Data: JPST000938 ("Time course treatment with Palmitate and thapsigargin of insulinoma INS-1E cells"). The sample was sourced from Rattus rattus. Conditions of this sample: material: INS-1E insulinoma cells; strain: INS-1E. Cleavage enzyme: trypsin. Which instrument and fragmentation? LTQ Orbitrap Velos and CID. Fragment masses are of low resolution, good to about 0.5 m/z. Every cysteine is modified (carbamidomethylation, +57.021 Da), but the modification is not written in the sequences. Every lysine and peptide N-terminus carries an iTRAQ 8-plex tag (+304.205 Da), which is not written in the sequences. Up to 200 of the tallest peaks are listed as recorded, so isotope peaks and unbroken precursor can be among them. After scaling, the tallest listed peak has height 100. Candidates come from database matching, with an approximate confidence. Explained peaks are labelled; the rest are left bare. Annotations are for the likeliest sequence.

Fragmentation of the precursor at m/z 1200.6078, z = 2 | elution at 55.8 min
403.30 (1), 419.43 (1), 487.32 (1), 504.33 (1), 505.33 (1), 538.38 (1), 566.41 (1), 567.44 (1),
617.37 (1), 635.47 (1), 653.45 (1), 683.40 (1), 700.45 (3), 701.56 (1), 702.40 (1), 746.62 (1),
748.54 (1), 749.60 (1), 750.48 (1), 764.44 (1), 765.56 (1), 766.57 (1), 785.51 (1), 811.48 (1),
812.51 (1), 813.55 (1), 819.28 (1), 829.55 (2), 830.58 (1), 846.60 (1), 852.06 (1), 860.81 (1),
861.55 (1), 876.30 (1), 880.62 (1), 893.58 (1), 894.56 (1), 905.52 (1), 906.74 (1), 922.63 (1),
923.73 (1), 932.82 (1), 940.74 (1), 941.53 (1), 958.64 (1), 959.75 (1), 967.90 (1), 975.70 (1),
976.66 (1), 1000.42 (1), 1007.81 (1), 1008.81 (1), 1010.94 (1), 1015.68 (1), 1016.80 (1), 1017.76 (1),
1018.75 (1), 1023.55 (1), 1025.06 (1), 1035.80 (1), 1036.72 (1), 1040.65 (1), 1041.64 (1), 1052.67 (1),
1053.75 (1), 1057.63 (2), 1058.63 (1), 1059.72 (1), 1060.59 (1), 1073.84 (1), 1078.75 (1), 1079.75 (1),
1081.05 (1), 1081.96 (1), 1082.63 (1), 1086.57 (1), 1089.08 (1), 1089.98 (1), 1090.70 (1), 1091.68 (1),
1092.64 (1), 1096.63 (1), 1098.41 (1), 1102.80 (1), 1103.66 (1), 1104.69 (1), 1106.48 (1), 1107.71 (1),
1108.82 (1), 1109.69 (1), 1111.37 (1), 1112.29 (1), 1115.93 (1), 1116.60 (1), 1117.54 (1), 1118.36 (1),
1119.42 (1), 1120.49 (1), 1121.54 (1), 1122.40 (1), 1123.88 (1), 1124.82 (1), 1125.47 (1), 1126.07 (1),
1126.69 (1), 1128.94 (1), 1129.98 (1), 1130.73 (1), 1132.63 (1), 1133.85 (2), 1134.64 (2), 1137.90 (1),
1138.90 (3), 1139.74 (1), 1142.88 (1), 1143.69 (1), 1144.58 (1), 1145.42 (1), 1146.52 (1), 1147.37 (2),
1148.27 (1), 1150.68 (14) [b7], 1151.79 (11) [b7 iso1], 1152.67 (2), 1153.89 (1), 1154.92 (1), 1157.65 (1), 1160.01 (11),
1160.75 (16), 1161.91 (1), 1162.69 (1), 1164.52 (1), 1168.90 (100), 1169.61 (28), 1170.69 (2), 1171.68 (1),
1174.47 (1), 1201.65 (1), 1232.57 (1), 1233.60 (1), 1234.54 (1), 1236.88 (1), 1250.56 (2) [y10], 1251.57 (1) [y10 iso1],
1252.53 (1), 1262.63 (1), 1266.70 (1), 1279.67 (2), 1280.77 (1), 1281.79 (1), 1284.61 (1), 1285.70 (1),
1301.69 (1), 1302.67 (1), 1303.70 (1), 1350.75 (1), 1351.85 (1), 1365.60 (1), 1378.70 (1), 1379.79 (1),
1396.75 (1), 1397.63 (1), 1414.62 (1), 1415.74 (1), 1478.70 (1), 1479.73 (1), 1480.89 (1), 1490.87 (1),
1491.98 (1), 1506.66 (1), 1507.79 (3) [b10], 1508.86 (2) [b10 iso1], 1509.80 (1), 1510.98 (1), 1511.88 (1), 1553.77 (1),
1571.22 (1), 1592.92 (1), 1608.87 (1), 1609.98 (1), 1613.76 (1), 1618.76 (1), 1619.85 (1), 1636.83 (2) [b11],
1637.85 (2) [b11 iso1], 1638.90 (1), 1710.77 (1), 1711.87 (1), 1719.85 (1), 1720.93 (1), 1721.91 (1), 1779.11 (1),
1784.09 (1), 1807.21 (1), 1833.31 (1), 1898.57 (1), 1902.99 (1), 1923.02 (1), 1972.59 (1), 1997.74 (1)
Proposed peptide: NFSLRIDEVEEM(+15.99)LTNNR
Estimated probability: 90%
Modifications: oxidation on M12 | Chemical formula: C94[13C]7H166N29[15N]O35S | Precursor mass error: -2.0 ppm | Share of listed intensity explained: 14% | Backbone bonds with an ion: 3 of 16 | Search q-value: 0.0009 | From protein: NADH dehydrogenase [ubiquinone] iron-sulfur protein 2, mitochondrial (Ndufs2, Q641Y2) | Protein positions: 250-266 | Precursor neutral mass: 2399.201 Da